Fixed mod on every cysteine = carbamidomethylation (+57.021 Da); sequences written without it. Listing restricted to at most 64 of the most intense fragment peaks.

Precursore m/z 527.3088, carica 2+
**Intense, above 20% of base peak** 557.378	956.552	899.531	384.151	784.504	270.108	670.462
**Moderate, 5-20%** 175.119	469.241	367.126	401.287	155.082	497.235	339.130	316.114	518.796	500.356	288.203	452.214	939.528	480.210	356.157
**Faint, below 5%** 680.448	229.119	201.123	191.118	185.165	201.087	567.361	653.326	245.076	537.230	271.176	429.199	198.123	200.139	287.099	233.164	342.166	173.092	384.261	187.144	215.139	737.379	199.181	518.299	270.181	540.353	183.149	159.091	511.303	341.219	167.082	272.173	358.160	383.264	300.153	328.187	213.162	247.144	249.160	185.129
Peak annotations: {"y(1)": 175.119, "y(2)": 288.203, "y(3)": 401.287, "y(4)": 500.356, "y(5)": 557.378, "y(6)": 670.462, "y(7)": 784.504, "y(8)": 899.531, "y(9)": 956.552, "b(2)": 155.082, "b(3)": 270.108, "b(4)": 384.151, "b(5)": 497.235, "b(7)": 653.326, "y(2)-NH3": 271.176, "y(3)-NH3": 384.261, "y(5)-NH3": 540.353, "y(9)-NH3": 939.528, "b(4)-NH3": 367.126, "b(5)-NH3": 480.210, "b(6)-NH3": 537.230, "a(4)": 356.157, "a(5)": 469.241, "prec-H2O++": 518.299, "prec-NH3++": 518.796, "internal VL-CO": 185.165, "internal VL": 213.162, "internal IGV": 270.181, "internal GDN": 287.099, "internal IGVL": 383.264}
Likeliest peptide: PGDNIGVLLR
Match confidence: 0.90
Mods: none | Molecular formula: C46H80N14O14 | Calculated monoisotopic mass: 1052.5978 Da | Error: +4.9 ppm | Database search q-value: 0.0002 | Protein match: Elongation factor Tu (tufA, O66429) | Taxon: Aquifex aeolicus

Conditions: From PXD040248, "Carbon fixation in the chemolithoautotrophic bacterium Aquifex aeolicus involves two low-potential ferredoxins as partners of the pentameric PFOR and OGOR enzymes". The sample derives from Aquifex aeolicus. Conditions of this sample: strain: VF5; material: cells; medium: SME mineral medium with thiosulfate under H2/CO2; time: late exponential phase; extract: total protein extract (5% SDS), S-Trap digestion. Protease used: trypsin. Instrument = Q Exactive; fragmentation = HCD.